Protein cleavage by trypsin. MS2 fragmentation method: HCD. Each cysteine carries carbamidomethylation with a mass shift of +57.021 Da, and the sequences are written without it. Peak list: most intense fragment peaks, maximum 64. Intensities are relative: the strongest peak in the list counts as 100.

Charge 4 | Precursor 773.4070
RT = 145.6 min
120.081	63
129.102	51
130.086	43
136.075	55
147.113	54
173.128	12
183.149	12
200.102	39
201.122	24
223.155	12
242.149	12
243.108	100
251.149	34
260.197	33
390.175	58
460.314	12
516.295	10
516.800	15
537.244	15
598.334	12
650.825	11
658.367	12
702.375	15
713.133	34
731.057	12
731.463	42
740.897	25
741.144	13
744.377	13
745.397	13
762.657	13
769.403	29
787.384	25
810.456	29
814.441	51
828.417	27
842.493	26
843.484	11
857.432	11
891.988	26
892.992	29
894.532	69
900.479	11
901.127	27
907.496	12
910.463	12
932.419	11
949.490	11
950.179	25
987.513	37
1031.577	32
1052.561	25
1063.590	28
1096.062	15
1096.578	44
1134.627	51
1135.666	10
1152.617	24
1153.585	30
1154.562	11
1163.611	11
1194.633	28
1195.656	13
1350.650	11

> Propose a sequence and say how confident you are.
(+43.01)-AQFFLHLSPSHYALLQYHYGTLSLLK - 99%

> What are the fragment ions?
y1 +K (147.11) | y2 +L (260.20) | y4 +SL (460.31) | y7 +GTL (731.46) | y8 +Y (894.53) | y9 +H (1031.58) | y9++ (516.30) | y10 +Y (1194.63) | y14++ (810.46) | y15++ +Y (891.99) | y18++ +PSH (1052.56) | y19++ +S (1096.06) | y19+++ (731.06) | y20++ +L (1152.62) | y21+++ +H (814.44) | y24+++ +FFL (950.18) | b2 +(+43.01)-AQ (243.11) | b3 +F (390.18) | b4 +F (537.24) | b6 +LH (787.38) | b7 +L (900.48) | b8 +S (987.51) | b14++ (828.42) | y1-H2O (129.10) | y1-NH3 (130.09) | b10-H2O (1153.59) | b10-NH3 (1154.56) | b23-H2O++ (1350.65) | internal-LS-CO (173.13) | internal-LS (201.12) | internal-LH-CO (223.16) | internal-LQ (242.15) | internal-LH (251.15) | imm(F) (120.08) | imm(Y) (136.08)

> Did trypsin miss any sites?
Missed cleavages: none.

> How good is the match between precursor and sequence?
Since the calculated m/z is 773.4105, the error works out to -4.5 ppm.